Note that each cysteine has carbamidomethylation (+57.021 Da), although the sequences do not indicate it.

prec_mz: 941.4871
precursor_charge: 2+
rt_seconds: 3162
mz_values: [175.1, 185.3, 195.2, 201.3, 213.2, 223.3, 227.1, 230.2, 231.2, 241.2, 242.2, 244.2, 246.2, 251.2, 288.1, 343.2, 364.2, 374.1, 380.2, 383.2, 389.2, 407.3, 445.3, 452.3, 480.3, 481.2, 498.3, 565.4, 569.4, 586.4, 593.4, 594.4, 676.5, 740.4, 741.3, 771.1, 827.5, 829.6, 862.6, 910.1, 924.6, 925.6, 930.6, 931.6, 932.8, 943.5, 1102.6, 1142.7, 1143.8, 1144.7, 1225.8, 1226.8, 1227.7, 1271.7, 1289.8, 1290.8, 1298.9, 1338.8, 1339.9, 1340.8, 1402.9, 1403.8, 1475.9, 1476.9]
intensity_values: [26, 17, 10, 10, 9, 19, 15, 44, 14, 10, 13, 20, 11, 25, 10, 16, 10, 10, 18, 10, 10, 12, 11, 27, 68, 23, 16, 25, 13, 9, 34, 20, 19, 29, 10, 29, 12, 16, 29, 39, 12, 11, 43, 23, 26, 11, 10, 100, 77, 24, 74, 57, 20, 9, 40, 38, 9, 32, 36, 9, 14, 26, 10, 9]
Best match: TQIHIM(ox)PDTPEIMLAR
ID confidence: 0.99
Chemical formula: C81H136N22O25S2
Monoisotopic mass: 1880.9488 Da
Backbone bonds with an ion: 9 of 15
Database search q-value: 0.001
Neutral mass: 1880.960 Da
Order taken from the database: T1-Q2, P7-D8, P10-L14
Identified fragments: y1 at 175.1; b2-17 at 213.2; b2 at 230.2; y2 at 246.2; b3 at 343.2; a4 at 452.3; b4 at 480.3; b4 M+1 at 481.2; a5 at 565.4; y5-17 at 586.4; b5 at 593.4; b6 at 740.4; b6 M+1 at 741.3; y7 at 829.6; y8 at 930.6; y8 M+1 at 931.6; y10 at 1142.7; y10 M+1 at 1143.8; y11-18 at 1271.7; y11 at 1289.8; y11 M+1 at 1290.8; y12 at 1402.9

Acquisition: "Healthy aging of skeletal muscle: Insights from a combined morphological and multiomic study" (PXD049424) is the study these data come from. Source organism: Homo sapiens. The sample: material: skeletal muscle biopsy; clinical group: healthy (no neuromuscular disorder); extract: whole tissue protein lysate, tryptic digest. For digestion, trypsin was used. Instrument used: Orbitrap Fusion Lumos. Fragmentation used: HCD. MS2 resolution: low (0.5 m/z tolerance).